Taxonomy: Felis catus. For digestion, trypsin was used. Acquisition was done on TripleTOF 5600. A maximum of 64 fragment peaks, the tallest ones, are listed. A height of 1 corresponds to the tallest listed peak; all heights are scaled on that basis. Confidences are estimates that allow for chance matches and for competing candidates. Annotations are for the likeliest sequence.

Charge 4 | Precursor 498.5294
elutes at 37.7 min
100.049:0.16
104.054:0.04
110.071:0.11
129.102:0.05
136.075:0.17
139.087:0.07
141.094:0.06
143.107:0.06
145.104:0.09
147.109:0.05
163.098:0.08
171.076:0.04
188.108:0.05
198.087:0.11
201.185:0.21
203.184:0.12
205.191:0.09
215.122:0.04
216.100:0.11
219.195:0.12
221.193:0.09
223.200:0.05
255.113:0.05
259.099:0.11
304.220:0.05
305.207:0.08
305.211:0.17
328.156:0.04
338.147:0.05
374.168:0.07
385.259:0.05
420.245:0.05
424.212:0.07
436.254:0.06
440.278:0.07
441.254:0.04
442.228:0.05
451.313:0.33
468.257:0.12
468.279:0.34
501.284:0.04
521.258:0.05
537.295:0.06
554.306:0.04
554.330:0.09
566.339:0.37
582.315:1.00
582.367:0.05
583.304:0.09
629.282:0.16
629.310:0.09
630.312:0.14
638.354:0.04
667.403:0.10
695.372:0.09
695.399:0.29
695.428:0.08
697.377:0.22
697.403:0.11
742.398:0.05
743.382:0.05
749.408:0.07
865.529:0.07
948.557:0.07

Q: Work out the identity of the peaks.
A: b2 at 582.315 | y2 at 566.339 | b1 at 468.279 | y1 at 451.313 | b3 at 695.399 | y3 at 697.377 | whole tag at 305.211 | immonium Y at 136.075 | a3 at 667.403 | a2 at 554.330 | y8-H2O²⁺ at 583.304 | b6-H2O at 948.557 | a1 at 440.278 | immonium M at 104.054

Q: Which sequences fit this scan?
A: [iTRAQ8plex]-YNILGTNTIMDK[iTRAQ8plex]
Confidence: almost certain, 99%
Competing matches: none close